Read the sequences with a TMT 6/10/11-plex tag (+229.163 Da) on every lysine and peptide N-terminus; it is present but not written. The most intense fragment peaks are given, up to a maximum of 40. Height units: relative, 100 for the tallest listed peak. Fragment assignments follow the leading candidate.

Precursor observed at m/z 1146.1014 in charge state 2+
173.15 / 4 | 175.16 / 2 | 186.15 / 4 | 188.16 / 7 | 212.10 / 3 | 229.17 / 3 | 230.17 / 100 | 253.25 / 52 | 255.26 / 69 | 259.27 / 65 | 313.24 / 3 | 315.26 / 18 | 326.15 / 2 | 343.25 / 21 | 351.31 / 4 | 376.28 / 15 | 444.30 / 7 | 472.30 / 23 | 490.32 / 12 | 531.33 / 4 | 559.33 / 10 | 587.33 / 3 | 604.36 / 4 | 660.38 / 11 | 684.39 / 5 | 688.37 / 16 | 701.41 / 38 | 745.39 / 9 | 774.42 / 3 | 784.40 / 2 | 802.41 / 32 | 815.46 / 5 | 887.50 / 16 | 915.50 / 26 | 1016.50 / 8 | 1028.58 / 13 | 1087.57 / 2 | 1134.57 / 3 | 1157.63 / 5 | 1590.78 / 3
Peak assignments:
mz,ion
376.28,y1+ +K
490.32,y2+ +N
604.36,y3+ +N
701.41,y4+ +P
815.46,y5+ +N
1134.57,y7+ +TW(diox)
343.25,b1+ +I
472.30,b2+ +E
559.33,b3+ +S
688.37,b4+ +E
745.39,b5+ +G
802.41,b6+ +G
915.50,b7+ +L
1028.58,b8+ +I
1157.63,b9+ +E
1590.78,b12+ +TW(diox)N
587.33,y3-NH3+
684.39,y4-NH3+
1016.50,y6-NH3+
784.40,b6-H2O+
315.26,a1+
444.30,a2+
531.33,a3+
660.38,a4+
774.42,a6+
887.50,a7+
212.10,internal NP
326.15,internal NPN
230.17,tag ion
Likeliest peptide: IESEGGLIETW(diox)NPNNK
Confidence in the match: fairly high
Molecular formula: C94[13C]8H161N23[15N]2O34 | Calculated mass: 2290.1847 Da | Mass error: +1.6 ppm | Backbone bonds with an ion: 14 of 15 | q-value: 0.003 | Stretches of unproven order: T10-W11

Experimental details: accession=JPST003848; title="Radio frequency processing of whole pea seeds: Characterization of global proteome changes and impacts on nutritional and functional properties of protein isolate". The material is from Lathyrus oleraceus subsp. oleraceus. Conditions of this sample: material: seed protein isolate. The peptides result from digestion with trypsin. The peptides were measured on Q Exactive.